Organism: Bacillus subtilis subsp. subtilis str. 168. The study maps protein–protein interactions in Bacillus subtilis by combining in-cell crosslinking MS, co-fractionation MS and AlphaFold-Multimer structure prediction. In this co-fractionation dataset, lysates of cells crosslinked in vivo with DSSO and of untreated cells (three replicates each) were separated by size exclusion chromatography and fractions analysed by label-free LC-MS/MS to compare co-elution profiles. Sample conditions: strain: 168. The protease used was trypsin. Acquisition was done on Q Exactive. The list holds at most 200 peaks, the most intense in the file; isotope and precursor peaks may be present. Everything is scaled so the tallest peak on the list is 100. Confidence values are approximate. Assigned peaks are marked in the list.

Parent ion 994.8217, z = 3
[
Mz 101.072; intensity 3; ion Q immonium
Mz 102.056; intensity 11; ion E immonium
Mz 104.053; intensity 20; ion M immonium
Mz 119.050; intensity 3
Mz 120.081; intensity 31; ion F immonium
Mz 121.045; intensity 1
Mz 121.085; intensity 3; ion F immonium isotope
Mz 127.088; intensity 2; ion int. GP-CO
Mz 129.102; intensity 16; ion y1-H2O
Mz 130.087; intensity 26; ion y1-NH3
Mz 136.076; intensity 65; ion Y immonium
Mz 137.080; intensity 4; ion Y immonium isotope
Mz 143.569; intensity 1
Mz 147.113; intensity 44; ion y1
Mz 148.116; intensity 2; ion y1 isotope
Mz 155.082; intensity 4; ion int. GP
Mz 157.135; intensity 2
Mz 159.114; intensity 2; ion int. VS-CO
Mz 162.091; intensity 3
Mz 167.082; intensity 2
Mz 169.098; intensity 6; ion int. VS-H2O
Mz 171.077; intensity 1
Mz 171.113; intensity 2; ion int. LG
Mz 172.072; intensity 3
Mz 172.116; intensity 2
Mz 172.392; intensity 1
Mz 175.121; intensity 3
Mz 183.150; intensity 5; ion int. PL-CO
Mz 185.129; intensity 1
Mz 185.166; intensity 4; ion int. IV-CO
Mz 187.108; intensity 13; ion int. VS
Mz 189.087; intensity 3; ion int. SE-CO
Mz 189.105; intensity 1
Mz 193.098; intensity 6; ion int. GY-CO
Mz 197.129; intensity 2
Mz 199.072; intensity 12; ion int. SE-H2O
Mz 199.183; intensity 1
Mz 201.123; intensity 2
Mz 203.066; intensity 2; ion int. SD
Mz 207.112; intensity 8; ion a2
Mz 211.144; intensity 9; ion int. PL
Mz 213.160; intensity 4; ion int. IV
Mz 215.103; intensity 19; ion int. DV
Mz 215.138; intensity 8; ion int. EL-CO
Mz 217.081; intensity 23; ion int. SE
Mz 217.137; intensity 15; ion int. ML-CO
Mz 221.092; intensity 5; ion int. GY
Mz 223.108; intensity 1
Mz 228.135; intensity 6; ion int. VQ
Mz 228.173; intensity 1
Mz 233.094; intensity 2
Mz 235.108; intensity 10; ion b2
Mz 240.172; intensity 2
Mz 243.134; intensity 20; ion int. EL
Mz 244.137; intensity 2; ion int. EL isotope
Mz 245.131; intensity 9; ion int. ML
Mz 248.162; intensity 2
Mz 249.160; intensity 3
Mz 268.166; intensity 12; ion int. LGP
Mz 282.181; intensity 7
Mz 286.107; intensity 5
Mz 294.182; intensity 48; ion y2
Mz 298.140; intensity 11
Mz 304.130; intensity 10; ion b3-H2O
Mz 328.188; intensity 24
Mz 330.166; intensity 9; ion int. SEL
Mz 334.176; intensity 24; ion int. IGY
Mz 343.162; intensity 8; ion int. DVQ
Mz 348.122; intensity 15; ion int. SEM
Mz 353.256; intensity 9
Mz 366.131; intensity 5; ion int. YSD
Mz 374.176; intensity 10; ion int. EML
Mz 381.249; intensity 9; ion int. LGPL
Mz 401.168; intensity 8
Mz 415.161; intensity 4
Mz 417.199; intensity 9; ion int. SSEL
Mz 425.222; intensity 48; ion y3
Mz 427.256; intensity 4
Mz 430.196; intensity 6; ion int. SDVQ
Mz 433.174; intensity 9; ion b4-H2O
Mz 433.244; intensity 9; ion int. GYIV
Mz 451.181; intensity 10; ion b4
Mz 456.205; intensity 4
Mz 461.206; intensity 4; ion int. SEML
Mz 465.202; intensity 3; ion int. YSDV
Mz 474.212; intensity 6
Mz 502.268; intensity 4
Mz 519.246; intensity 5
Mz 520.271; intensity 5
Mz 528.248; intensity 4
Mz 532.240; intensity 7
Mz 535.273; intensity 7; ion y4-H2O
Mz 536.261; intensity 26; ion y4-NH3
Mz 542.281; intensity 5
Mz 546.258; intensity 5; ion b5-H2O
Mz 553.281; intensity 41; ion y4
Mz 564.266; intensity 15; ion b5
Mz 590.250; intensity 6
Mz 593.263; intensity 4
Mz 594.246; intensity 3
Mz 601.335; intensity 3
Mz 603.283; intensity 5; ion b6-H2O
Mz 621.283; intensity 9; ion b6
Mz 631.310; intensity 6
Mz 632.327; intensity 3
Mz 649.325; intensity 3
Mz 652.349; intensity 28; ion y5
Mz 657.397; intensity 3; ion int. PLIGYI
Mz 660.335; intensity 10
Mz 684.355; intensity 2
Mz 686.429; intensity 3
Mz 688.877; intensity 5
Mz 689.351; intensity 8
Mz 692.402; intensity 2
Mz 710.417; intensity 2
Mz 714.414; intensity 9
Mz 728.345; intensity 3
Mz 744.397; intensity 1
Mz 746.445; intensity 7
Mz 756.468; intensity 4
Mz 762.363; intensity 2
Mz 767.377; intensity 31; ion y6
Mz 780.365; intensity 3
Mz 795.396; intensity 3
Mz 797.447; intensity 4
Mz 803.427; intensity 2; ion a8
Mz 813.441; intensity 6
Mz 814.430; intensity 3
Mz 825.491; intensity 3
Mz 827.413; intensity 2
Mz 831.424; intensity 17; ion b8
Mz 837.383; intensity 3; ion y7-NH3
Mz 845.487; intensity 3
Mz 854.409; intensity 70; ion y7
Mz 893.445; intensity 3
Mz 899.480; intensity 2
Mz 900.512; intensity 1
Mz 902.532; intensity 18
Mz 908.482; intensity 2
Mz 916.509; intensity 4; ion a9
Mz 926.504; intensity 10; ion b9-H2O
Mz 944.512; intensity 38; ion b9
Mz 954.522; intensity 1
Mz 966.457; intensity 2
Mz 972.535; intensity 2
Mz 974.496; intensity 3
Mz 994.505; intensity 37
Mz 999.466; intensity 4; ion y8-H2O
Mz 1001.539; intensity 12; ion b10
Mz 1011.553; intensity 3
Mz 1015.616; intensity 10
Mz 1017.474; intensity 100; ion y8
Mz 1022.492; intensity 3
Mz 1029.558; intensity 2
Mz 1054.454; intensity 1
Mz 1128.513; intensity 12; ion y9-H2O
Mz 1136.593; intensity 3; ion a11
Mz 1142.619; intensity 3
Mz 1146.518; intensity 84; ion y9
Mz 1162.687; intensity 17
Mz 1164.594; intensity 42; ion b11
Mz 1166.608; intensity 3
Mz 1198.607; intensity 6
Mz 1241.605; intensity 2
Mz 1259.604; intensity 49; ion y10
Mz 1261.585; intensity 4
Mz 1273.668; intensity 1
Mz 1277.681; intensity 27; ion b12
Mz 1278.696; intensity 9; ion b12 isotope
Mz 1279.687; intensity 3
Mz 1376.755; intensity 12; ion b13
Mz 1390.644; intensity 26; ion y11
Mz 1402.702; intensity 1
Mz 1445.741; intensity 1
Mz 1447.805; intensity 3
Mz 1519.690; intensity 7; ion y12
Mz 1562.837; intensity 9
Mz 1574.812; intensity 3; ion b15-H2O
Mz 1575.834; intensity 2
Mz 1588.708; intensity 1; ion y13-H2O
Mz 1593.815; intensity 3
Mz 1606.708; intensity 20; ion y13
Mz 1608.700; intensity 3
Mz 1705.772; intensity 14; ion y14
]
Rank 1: FSSELGPLIGYIVSEMLEYSDVQMFK (almost certain, 99%)
Chemical formula: C137H208N28O42S2
Mass error: -0.3 ppm
Intensity explained: 77%
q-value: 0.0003
From protein: SPbeta prophage-derived pesticidal crystal protein-like YokG (yokG, O32000)
Taxon: Bacillus subtilis
Residues whose order the peaks leave open: F1-S2, S3-E4, P7-L8